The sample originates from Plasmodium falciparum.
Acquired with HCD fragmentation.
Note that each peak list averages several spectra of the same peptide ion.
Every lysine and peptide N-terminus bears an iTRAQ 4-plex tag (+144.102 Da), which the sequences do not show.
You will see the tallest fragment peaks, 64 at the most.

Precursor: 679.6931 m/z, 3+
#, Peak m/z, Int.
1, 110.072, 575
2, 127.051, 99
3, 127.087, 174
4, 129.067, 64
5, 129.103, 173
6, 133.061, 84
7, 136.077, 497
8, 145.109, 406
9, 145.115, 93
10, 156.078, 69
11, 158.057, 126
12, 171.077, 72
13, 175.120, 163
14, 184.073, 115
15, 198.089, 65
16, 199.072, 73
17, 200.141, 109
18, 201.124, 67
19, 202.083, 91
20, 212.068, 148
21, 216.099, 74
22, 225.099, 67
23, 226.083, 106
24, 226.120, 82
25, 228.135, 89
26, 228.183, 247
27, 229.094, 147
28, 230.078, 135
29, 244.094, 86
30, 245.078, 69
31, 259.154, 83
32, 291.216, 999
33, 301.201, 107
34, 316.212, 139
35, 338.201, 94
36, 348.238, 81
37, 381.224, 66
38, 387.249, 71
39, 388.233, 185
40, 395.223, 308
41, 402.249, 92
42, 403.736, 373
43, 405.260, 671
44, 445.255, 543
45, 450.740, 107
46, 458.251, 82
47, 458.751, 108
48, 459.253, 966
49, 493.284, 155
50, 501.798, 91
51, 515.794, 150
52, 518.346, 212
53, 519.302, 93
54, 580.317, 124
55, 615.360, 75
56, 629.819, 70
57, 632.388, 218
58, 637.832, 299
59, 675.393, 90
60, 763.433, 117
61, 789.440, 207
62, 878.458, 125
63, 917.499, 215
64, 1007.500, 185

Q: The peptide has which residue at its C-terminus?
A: That is lysine (K).

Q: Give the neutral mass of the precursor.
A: M = (m/z − 1.00728) × 3 = 2036.057 Da.

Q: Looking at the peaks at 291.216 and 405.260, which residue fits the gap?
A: The match is asparagine (N): gap 114.044, residue mass 114.043.

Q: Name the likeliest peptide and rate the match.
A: KEENQIEDMNINK, very strong, 99%

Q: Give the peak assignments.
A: 291.216 y1; 405.260 y2; 518.346 y3; 632.388 y4; 763.433 y5; 878.458 y6; 1007.500 y7; 675.393 b3; 338.201 b3++; 789.440 b4; 395.223 b4++; 917.499 b5; 459.253 b5++; 515.794 b6++; 580.317 b7++; 637.832 b8++; 387.249 y2-H2O; 388.233 y2-NH3; 615.360 y4-NH3; 450.740 b5-NH3++; 200.141 internal NI-CO; 216.099 internal EN-CO; 226.083 internal EN-H2O; 228.135 internal NI; 244.094 internal EN; 245.078 internal ED; 145.109 cleaved tag

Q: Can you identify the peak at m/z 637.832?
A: Assignment for m/z 637.832: b8++, i.e. the first 8 residues (KEENQIED), charge 2+.

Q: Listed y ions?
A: y1, y2, y3, y4, y5, y6 and y7.